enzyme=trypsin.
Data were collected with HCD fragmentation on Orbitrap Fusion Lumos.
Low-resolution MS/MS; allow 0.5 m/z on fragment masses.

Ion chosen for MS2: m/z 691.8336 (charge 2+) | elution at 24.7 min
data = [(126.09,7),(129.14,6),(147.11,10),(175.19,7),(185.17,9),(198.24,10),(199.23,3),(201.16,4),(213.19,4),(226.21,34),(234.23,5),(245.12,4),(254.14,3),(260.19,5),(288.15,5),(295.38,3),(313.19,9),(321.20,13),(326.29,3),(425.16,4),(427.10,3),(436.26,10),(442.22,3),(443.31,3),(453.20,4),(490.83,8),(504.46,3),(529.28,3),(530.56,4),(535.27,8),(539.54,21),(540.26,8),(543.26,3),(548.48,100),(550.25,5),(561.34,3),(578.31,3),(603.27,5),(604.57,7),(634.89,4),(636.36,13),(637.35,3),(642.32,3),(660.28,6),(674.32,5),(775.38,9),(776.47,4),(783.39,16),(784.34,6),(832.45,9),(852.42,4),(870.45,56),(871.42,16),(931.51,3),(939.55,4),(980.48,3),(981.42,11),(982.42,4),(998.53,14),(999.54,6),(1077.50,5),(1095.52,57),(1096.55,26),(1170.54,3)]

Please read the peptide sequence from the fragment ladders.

At charge 2+, a precursor m/z of 691.8336 gives a neutral mass of 1381.653 Da.

y ladder from the C-terminus, baseline water + proton = 19.018:
y2 234.23: +215.21 = maybe K/Q + S, or N + T; order not shown
y3 321.20: +86.97 = S
y4 436.26: +115.06 = D
y5 535.27: +99.01 = V
y6 636.36: +101.09 = T
y7 783.39: +147.03 = F
y8 870.45: +87.06 = S
y9 998.53: +128.08 = K/Q
y10 1095.52: +96.99 = P
From the final y ion to the full peptide (MH+): 287.14 = maybe M + R, or T + W; order not shown

The b series is read from the N-terminus and starts from a proton (1.007):
b2 175.19: +174.18 = maybe A + C, or S + S; order not shown
b3 288.15: +112.96 = L/I

Together the steps give <gap 174.18>LP(K/Q)SFTVDS<gap 215.21>, with each open stretch written as its mass. Each L may be isoleucine.

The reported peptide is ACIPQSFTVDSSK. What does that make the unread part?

AC accounts for the 174.18 gap (calc. 174.046).
SK accounts for the 215.21 gap (calc. 215.127).
Its calculated mass is 1381.655 Da, and the precursor gives 1381.653.

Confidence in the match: almost certain
Ions assigned:
y1-H2O	129.14
y1 or a2	147.11
b2	175.19
y2	234.23
a3	260.19
b3	288.15
y3	321.20
y4	436.26
y5	535.27
y10-H2O 2+	539.54
y10 2+	548.48
y6	636.36
y6 13C	637.35
y7	783.39
y7 13C	784.34
y8-H2O	852.42
y8	870.45
y8 13C	871.42
y9-H2O	980.48
y9-NH3	981.42
y9-NH3 13C	982.42
y9	998.53
y9 13C	999.54
y10-H2O	1077.50
y10	1095.52
y10 13C	1096.55